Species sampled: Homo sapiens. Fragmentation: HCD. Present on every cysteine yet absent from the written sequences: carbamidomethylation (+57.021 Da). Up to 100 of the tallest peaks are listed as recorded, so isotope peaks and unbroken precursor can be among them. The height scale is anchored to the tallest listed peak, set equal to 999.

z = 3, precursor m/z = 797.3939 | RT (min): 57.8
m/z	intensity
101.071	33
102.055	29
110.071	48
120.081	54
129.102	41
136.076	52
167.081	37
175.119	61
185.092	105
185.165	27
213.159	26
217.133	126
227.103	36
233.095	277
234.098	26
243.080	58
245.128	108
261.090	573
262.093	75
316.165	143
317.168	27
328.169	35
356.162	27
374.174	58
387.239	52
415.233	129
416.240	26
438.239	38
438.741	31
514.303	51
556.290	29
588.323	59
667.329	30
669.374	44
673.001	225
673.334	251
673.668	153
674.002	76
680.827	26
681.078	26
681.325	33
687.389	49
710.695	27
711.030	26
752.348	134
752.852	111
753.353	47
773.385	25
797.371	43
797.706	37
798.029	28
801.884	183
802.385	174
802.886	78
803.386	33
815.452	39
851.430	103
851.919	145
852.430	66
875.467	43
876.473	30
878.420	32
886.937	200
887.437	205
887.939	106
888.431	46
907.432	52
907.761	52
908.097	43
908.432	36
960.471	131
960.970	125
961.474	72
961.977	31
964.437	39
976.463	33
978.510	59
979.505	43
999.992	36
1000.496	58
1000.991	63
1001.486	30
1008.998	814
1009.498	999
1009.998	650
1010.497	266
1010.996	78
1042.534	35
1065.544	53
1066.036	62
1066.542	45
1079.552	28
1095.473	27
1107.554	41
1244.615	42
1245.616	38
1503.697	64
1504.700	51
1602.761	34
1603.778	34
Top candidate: EMIPFAVVGSDHEYQVN[+0.9840]GKRI
Confidence: 75%
Could also be: EMIPFAVVGSDHEYQ[+0.9840]VNGKRI, probability 15%
Organism: Homo sapiens
Fragment assignments (best match): 815.45: y7 | 978.51: y8 +Y | 1107.55: y9 +E | 1244.62: y10 +H | 1503.70: y13 +GSD | 752.35: y13^2+ | 1602.76: y14 +V | 801.88: y14^2+ | 851.43: y15^2+ +V | 886.94: y16^2+ +A | 960.47: y17^2+ +F | 1009.00: y18^2+ +P | 673.00: y18^3+ | 1065.54: y19^2+ +I | 710.70: y19^3+ | 261.09: b2 +EM | 374.17: b3 +I | 878.42: y16-NH3^2+ | 999.99: y18-H2O^2+ | 1000.50: y18-NH3^2+ | 243.08: b2-H2O | 356.16: b3-H2O | 102.06: a1 | 233.10: a2 | 217.13: internal MI-CO | 245.13: internal MI | 110.07: imm H | 120.08: imm F | 136.08: imm Y | 234.10: a2 13C | 262.09: b2 13C | 673.33: y18^3+ 13C | 673.67: y18^3+ 13C2 | 674.00: y18^3+ 13C3 | 711.03: y19^3+ 13C | 752.85: y13^2+ 13C | 753.35: y13^2+ 13C2 | 802.39: y14^2+ 13C | 802.89: y14^2+ 13C2 | 803.39: y14^2+ 13C3 | 887.44: y16^2+ 13C | 887.94: y16^2+ 13C2 | 960.97: y17^2+ 13C | 961.47: y17^2+ 13C2 | 961.98: y17^2+ 13C3 | 1000.99: y18-NH3^2+ 13C | 1001.49: y18-NH3^2+ 13C2 | 1009.50: y18^2+ 13C | 1010.00: y18^2+ 13C2 | 1010.50: y18^2+ 13C3 | 1245.62: y10 13C | 1504.70: y13 13C